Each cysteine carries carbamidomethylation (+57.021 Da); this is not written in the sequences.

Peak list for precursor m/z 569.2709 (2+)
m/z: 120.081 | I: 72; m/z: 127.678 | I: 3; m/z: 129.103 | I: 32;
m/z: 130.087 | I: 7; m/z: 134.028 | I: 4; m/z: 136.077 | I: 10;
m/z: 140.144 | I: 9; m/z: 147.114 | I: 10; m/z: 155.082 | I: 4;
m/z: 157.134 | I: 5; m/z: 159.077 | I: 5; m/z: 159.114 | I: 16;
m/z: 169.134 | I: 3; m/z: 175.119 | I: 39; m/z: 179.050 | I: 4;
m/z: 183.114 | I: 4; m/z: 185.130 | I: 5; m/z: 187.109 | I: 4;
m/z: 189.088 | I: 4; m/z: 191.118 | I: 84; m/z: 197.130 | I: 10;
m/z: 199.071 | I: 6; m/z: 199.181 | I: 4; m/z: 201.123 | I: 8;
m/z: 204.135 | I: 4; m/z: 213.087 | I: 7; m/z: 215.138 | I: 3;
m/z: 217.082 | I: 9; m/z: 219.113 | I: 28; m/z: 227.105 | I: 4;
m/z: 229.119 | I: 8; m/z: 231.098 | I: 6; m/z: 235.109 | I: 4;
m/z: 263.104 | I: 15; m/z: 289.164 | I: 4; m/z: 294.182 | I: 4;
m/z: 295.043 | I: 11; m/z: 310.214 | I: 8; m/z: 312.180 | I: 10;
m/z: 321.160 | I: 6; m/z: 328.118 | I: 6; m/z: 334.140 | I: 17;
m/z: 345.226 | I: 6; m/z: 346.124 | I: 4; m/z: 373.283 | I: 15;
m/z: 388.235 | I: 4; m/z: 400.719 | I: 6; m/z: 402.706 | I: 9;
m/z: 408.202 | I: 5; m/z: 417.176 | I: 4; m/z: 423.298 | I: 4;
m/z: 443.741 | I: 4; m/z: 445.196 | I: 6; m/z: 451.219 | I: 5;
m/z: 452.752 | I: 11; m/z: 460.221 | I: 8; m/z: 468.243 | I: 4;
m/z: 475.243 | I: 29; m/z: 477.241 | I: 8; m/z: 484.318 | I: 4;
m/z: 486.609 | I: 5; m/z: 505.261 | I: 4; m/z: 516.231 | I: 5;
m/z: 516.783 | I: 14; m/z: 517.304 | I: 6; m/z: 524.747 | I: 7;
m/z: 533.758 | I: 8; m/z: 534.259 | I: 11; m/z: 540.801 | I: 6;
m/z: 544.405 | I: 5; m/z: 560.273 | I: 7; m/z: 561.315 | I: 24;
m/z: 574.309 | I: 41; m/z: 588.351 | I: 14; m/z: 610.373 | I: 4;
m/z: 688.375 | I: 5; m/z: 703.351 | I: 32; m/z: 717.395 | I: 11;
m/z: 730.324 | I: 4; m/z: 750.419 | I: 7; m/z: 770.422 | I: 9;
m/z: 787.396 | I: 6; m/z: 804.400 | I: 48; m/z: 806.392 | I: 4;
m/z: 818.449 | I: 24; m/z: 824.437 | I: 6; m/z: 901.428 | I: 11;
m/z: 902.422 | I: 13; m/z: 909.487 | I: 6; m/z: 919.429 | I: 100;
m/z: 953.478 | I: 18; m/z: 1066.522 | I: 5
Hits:
1. AFDTEVYHR (99%)
Modified residues: none; Share of listed intensity explained: 58%; Backbone bonds with an ion: 8 of 8; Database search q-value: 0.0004
Assigned peaks: 120.081 is immonium F; 136.077 is immonium Y; 175.119 is y1; 189.088 is internal-DT-28; 191.118 is a2; 199.071 is internal-DT-18; 201.123 is internal-EV-28; 213.087 is internal-TE-18; 217.082 is internal-DT; 219.113 is b2; 229.119 is internal-EV; 231.098 is internal-TE; 235.109 is internal-FD-28; 263.104 is internal-FD; 312.180 is y2; 334.140 is b3; 346.124 is internal-DTE; 402.706 is y6(2+); 417.176 is b4-18; 445.196 is internal-DTEV; 451.219 is y7-18(2+); 460.221 is y7(2+); 475.243 is y3; 524.747 is y8-18(2+); 533.758 is y8(2+); 560.273 is precursor-18(2+); 574.309 is y4; 703.351 is y5; 804.400 is y6; 901.428 is y7-18; 919.429 is y7

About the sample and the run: enzyme=trypsin. Instrument: LTQ Orbitrap Elite, HCD.